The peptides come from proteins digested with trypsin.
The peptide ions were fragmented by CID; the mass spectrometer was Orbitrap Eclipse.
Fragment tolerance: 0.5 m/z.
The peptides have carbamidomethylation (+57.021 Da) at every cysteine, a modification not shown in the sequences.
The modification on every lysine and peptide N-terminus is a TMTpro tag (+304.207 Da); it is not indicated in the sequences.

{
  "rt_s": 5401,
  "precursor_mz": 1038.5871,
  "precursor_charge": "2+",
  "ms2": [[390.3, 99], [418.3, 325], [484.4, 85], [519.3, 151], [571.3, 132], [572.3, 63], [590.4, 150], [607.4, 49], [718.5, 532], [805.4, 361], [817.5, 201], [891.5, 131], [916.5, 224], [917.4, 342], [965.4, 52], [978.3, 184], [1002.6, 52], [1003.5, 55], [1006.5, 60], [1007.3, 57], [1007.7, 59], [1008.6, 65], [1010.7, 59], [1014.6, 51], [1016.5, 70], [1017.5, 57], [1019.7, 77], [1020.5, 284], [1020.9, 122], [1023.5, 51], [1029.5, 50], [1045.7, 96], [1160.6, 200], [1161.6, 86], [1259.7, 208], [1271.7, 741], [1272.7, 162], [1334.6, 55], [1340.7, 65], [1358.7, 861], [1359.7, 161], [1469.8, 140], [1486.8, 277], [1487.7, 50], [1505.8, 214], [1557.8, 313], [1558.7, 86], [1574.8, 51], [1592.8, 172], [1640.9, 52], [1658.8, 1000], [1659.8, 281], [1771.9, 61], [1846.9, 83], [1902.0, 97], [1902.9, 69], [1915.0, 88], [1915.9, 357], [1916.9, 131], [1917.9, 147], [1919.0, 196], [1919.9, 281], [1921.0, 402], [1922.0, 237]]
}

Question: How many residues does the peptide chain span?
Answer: Length: 16 residues.

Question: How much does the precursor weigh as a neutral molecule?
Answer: In daltons, 2075.160, from (m/z − 1.00728) × 2.

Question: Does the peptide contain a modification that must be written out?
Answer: Nope.

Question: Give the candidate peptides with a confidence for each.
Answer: ITAQSPEEVVFSPLVR
How sure: near certain, 99%

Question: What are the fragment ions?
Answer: 390.3 a(1), 418.3 b(1), 484.4 y(4), 519.3 b(2), 571.3 y(5), 590.4 b(3), 718.5 b(4) or y(6), 805.4 b(5), 817.5 y(7), 916.5 y(8), 1003.5 a(7), 1014.6 b(7)-NH3, 1029.5 prec-H2O^2, 1045.7 y(9), 1160.6 b(8), 1161.6 b(8) 13C, 1259.7 b(9), 1271.7 y(11), 1272.7 y(11) 13C, 1358.7 y(12), 1359.7 y(12) 13C, 1469.8 y(13)-NH3, 1486.8 y(13), 1505.8 b(11), 1557.8 y(14), 1558.7 y(14) 13C, 1574.8 b(12)-H2O, 1592.8 b(12), 1640.9 y(15)-H2O, 1658.8 y(15), 1659.8 y(15) 13C, 1902.0 b(15), 1902.9 b(15) 13C

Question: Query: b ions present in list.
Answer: b1, b2, b3, b5, b8, b9, b11, b12 and b15.

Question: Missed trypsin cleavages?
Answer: None.